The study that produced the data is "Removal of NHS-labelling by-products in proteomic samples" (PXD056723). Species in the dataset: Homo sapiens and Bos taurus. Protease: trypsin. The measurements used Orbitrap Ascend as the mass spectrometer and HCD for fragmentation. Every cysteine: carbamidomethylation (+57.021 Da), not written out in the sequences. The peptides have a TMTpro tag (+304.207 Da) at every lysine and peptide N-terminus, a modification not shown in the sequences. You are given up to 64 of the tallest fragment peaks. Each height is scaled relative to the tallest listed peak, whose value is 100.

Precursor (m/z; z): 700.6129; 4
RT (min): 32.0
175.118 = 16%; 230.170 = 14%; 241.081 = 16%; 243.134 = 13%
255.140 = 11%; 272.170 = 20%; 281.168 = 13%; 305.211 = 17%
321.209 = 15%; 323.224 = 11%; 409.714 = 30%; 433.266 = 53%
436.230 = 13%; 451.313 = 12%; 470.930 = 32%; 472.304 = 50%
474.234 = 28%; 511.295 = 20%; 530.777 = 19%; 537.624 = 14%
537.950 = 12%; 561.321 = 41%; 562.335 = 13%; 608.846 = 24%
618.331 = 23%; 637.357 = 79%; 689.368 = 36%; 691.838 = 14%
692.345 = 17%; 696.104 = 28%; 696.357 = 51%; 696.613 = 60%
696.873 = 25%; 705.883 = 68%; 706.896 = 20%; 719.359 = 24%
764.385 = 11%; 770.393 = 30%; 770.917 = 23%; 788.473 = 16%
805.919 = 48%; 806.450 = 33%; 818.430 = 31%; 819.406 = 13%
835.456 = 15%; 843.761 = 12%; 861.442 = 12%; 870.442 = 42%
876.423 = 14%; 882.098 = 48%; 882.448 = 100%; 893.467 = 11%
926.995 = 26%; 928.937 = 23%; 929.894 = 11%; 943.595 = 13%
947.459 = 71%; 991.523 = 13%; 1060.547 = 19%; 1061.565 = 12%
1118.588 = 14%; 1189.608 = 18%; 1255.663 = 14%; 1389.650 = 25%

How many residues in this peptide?
20 residues long.

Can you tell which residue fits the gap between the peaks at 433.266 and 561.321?
The distance between the peaks is 128.055, which fits the residue mass of glutamine (Q), 128.059.

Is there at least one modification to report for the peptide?
No reportable modification.

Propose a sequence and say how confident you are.
* QQQEELEAEHGTGDKPAAPR, confident

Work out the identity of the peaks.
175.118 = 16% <y1>; 230.170 = 14% <unassigned>; 241.081 = 16% <unassigned>; 243.134 = 13% <EL internal>
255.140 = 11% <y2-NH3>; 272.170 = 20% <y2>; 281.168 = 13% <unassigned>; 305.211 = 17% <intact tag>
321.209 = 15% <unassigned>; 323.224 = 11% <unassigned>; 409.714 = 30% <unassigned>; 433.266 = 53% <b1>
436.230 = 13% <unassigned>; 451.313 = 12% <unassigned>; 470.930 = 32% <y11^3>; 472.304 = 50% <y6^2>
474.234 = 28% <unassigned>; 511.295 = 20% <y5>; 530.777 = 19% <unassigned>; 537.624 = 14% <y13^3>
537.950 = 12% <unassigned>; 561.321 = 41% <b2>; 562.335 = 13% <unassigned>; 608.846 = 24% <y9^2>
618.331 = 23% <y15^3>; 637.357 = 79% <y10^2>; 689.368 = 36% <unassigned>; 691.838 = 14% <unassigned>
692.345 = 17% <unassigned>; 696.104 = 28% <precursor-H2O^4>; 696.357 = 51% <precursor-NH3^4>; 696.613 = 60% <precursor-NH3^4 isotope>
696.873 = 25% <y11-H2O^2>; 705.883 = 68% <y11^2>; 706.896 = 20% <unassigned>; 719.359 = 24% <unassigned>
764.385 = 11% <unassigned>; 770.393 = 30% <unassigned>; 770.917 = 23% <unassigned>; 788.473 = 16% <unassigned>
805.919 = 48% <y13^2>; 806.450 = 33% <unassigned>; 818.430 = 31% <b4>; 819.406 = 13% <unassigned>
835.456 = 15% <unassigned>; 843.761 = 12% <unassigned>; 861.442 = 12% <y14-H2O^2>; 870.442 = 42% <y14^2>
876.423 = 14% <unassigned>; 882.098 = 48% <unassigned>; 882.448 = 100% <unassigned>; 893.467 = 11% <unassigned>
926.995 = 26% <y15^2>; 928.937 = 23% <b14^2>; 929.894 = 11% <unassigned>; 943.595 = 13% <y6>
947.459 = 71% <b5>; 991.523 = 13% <y16^2>; 1060.547 = 19% <b6>; 1061.565 = 12% <unassigned>
1118.588 = 14% <unassigned>; 1189.608 = 18% <b7>; 1255.663 = 14% <b18-H2O^2>; 1389.650 = 25% <b9>

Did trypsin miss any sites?
The peptide contains none.

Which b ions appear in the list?
b1, b2, b4, b5, b6, b7, b9 and b14.